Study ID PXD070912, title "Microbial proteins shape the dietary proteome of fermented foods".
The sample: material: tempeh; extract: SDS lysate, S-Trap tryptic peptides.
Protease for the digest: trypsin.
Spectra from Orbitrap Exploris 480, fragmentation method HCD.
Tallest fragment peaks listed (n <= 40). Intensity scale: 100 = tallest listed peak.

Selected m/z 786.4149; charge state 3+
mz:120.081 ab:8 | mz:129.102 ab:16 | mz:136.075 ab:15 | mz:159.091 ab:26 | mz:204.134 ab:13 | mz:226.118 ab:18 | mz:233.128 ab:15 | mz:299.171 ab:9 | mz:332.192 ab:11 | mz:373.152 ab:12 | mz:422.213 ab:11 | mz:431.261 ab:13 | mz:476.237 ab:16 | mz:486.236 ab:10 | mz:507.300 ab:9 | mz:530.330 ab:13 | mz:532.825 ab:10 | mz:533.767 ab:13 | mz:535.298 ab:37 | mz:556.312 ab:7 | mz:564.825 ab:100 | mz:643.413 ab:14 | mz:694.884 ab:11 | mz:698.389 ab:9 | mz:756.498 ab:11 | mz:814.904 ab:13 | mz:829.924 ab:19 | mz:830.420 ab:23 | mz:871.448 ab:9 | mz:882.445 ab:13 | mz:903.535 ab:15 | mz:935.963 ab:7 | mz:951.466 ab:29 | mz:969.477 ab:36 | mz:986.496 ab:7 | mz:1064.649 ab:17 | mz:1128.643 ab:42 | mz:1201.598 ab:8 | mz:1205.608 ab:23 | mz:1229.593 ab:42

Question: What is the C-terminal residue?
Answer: The residue is lysine (K).

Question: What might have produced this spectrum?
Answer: NGLHLPSYSPYPQM(+15.99)IIVVQGK
Conf.: 99%

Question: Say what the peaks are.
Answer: 204.13 is y(2) +GK, 332.19 is y(3) +Q, 431.26 is y(4) +V, 530.33 is y(5) +V, 643.41 is y(6) +I, 756.50 is y(7) +I, 903.54 is y(8) +M(+15.99), 1128.64 is y(10) +PQ, 564.83 is y(10)^2, 694.88 is y(12)^2 +PY, 422.21 is b(4), 535.30 is b(5) +L, 882.45 is b(8) +PSY, 969.48 is b(9) +S, 533.77 is b(10)^2 +P, 1229.59 is b(11) +Y, 129.10 is y(1)-H2O, 1064.65 is y(10)-CH4SO, 532.83 is y(10)-CH4SO^2, 556.31 is y(10)-NH3^2, 951.47 is b(9)-H2O, 476.24 is b(9)-H2O^2, 507.30 is a(5), 1201.60 is a(11), 226.12 is internal-PQ, 373.15 is internal-PQM(+15.99), 486.24 is internal-PYPQ, 698.39 is internal-PQM(+15.99)IIV, 136.08 is imm Y

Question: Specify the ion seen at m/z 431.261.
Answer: Peak at m/z 431.261, assigned y(4): the last 4 residues (VQGK), charge 1+.

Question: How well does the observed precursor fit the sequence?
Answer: theoretical_mz=786.4156; error=-0.9 ppm.

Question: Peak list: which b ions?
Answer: b4, b5, b8, b9, b10 and b11.